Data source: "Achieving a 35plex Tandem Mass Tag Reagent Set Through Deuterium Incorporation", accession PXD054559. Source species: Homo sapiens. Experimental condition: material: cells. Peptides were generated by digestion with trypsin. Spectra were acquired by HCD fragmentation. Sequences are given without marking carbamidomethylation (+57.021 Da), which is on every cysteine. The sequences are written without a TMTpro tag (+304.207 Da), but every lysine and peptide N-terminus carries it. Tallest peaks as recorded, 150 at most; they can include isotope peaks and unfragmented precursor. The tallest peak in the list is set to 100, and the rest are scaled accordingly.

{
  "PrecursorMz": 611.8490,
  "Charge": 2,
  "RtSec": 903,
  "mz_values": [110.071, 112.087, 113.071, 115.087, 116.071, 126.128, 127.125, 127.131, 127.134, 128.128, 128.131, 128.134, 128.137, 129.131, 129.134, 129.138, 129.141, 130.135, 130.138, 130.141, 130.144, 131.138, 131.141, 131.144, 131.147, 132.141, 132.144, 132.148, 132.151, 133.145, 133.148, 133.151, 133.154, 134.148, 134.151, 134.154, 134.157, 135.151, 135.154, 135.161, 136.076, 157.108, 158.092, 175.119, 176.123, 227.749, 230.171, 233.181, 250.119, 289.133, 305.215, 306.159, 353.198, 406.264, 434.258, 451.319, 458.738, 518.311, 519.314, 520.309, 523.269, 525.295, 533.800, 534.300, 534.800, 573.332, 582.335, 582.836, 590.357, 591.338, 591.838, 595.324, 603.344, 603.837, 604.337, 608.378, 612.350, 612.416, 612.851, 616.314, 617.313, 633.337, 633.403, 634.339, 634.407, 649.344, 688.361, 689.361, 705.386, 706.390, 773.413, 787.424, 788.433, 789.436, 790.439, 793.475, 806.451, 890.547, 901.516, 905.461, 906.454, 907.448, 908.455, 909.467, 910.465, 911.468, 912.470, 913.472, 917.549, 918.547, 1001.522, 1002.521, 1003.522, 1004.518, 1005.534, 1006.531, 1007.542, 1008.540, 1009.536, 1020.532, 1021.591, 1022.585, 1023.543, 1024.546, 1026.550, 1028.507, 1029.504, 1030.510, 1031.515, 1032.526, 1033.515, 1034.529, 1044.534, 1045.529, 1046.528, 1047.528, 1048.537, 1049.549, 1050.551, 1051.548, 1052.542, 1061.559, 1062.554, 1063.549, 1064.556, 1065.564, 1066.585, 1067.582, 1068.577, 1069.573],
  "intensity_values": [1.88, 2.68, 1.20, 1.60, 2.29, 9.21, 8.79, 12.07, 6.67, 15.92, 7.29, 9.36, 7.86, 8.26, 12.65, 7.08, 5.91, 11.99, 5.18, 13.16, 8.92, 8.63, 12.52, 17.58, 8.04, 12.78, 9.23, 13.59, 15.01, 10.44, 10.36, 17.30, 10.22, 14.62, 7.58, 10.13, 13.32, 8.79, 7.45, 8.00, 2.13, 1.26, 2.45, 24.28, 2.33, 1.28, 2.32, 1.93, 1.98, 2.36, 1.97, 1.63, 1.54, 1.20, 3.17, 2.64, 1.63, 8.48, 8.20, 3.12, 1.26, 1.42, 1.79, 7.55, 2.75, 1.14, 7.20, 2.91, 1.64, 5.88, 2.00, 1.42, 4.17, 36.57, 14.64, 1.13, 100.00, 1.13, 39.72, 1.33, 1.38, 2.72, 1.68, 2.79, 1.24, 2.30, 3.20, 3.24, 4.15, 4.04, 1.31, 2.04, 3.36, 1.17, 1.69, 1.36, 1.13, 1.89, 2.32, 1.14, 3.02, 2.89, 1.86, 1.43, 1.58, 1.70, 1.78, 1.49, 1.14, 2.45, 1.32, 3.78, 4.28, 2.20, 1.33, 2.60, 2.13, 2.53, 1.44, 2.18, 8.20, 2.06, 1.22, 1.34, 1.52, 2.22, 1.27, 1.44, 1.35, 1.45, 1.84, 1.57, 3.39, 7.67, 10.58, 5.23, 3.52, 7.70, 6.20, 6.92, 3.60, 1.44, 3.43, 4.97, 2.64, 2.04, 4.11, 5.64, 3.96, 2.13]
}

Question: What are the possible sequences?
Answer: ERDVIMR
Match probability: 99%
Alternatives: none

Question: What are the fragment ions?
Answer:
- 112.087: imm(R-NH3)
- 126.128: tag reporter
- 127.125: tag reporter
- 127.131: tag reporter
- 127.134: tag reporter
- 128.128: tag reporter
- 128.131: tag reporter
- 128.134: tag reporter
- 128.137: tag reporter
- 129.131: tag reporter
- 129.134: tag reporter
- 129.138: tag reporter
- 129.141: tag reporter
- 130.135: tag reporter
- 130.138: tag reporter
- 130.141: tag reporter
- 130.144: tag reporter
- 131.138: tag reporter
- 131.141: tag reporter
- 131.144: tag reporter
- 131.147: tag reporter
- 132.141: tag reporter
- 132.144: tag reporter
- 132.148: tag reporter
- 132.151: tag reporter
- 133.145: tag reporter
- 133.148: tag reporter
- 133.151: tag reporter
- 133.154: tag reporter
- 134.148: tag reporter
- 134.151: tag reporter
- 134.154: tag reporter
- 134.157: tag reporter
- 135.151: tag reporter
- 135.154: tag reporter
- 135.161: tag reporter
- 157.108: y1-H2O
- 158.092: y1-NH3
- 175.119: y1
- 176.123: y1 isotope
- 289.133: y2-NH3
- 305.215: cleaved tag
- 306.159: y2
- 406.264: a1
- 434.258: b1
- 518.311: y4
- 573.332: b2-NH3
- 590.357: b2
- 616.314: y5-NH3
- 633.337: y5
- 688.361: b3-NH3
- 705.386: b3
- 787.424: b4-NH3

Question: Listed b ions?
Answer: b1, b2 and b3.

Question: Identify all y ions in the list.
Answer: y1, y2, y4 and y5.